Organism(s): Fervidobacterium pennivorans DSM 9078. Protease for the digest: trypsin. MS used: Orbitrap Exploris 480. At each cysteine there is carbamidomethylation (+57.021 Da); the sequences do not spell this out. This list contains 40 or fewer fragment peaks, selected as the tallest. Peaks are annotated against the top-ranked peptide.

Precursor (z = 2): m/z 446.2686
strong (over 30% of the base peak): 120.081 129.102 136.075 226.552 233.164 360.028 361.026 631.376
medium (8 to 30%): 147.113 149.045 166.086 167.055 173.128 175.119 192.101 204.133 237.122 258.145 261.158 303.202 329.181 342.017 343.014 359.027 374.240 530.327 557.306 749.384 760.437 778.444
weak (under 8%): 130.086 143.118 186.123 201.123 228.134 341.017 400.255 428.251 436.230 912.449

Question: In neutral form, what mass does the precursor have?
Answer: 890.523 Da, obtained as 2 × (m/z − 1.00728).

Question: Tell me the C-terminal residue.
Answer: Lysine (K)

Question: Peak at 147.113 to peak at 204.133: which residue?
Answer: A residue mass of 57.021, that of glycine (G), matches the observed gap of 57.020.

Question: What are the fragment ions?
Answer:
  120.081 immonium F
  129.102 y1-H2O
  130.086 y1-NH3
  147.113 y1
  186.123 y2-H2O
  204.133 y2
  228.134 internal GVA
  233.164 a2
  258.145 internal TGV
  261.158 b2
  303.202 y3
  329.181 internal TGVA
  374.240 y4
  530.327 y6
  631.376 y7
  760.437 y8-H2O
  778.444 y8

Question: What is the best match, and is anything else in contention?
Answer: IFTGVAVGK
Est. probability: 0.99

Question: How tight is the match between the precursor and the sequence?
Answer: m/z (calc) = 446.2686; error = +0.1 ppm.